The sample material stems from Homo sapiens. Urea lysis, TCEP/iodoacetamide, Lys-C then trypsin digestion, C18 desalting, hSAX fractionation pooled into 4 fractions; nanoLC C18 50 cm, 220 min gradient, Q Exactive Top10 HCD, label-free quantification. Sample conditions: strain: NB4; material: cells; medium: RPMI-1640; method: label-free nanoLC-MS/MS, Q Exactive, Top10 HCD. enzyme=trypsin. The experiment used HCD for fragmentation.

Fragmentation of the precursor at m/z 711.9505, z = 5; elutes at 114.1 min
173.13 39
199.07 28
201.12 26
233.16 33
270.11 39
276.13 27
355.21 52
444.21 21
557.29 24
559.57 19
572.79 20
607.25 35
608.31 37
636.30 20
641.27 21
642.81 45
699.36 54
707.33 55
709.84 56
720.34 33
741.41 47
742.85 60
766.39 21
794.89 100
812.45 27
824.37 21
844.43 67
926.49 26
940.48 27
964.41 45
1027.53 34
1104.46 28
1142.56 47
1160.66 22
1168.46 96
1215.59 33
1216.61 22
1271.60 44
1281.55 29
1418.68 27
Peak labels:
201.12 → y2-NH3
355.21 → y3
444.21 → int. DTNL
636.30 → y11 2+
699.36 → y6
709.84 → y12 2+
766.39 → y13 2+
794.89 → y14 2+
812.45 → y7
844.43 → y15 2+
926.49 → y8
1027.53 → y9
1142.56 → y10
1271.60 → y11
1418.68 → y12
Putative peptide: (ac)-FQSSAVMALQEASEAYLVGLFEDTNLC(cam)AIHAK
Certainty: 90%
Not ruled out: none close
Modifications: acetylation on the N-terminus and carbamidomethylation on C27
Formula: C157H243N39O51S2
Calculated mass: 3554.7062 Da
Precursor error: +2.8 ppm
Bonds covered: 11 of 31
Precursor neutral mass: 3554.716 Da